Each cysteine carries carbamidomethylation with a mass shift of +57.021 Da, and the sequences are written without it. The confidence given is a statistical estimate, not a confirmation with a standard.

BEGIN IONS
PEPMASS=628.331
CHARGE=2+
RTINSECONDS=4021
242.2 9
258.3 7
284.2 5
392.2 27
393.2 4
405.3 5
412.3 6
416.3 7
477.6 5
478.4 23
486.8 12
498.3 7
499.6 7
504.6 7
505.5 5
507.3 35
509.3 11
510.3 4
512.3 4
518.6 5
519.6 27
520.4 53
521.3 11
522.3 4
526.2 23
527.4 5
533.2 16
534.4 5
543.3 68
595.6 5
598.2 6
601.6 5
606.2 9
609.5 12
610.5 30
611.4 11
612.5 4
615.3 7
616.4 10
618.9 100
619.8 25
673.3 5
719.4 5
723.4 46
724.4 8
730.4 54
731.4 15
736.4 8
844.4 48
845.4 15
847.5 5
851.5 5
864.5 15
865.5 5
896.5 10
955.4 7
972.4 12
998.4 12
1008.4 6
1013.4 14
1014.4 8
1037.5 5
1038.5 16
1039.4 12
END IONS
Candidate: AVLQNPLQGCR
Certainty: 99%
Chemical formula: C52H90N18O16S | Calculated monoisotopic mass: 1254.6503 Da | Matched intensity: 55% | Bonds covered: 6 of 10 | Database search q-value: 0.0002 | Protein match: Actin-related protein 2/3 complex subunit 5 (CGI_10000611, K1P137) | Location: 56-66 | Species: Magallana gigas | Observed mass: 1254.647 Da | Residues whose order the peaks leave open: A1-V2, P6-L7, G9-R11
Fragment ions: 392.2 = y3 | 520.4 = y4 | 730.4 = y6 | 844.4 = y7 | 972.4 = y8 | 486.8 = y8(2+) | 543.3 = y9(2+) | 284.2 = b3 | 412.3 = b4 | 526.2 = b5 | 736.4 = b7 | 864.5 = b8 | 615.3 = y5-H2O | 955.4 = y8-NH3 | 509.3 = b5-NH3 | 606.2 = b6-NH3 | 719.4 = b7-NH3 | 847.5 = b8-NH3 | 498.3 = a5 | 618.9 = prec-H2O(2+) | 393.2 = y3 iso1 | 510.3 = b5-NH3 iso1 | 521.3 = y4 iso1 | 731.4 = y6 iso1 | 845.4 = y7 iso1 | 865.5 = b8 iso1

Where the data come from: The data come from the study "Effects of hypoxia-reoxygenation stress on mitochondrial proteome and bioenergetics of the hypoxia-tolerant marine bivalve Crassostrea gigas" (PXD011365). Sample species: Magallana gigas. Recorded for this sample: material: gill mitochondria; extract: phosphoprotein-enriched mitochondrial proteins. Digestion protease: trypsin. The spectra were recorded with CID fragmentation. The fragment scans are low resolution (about ±0.5 m/z).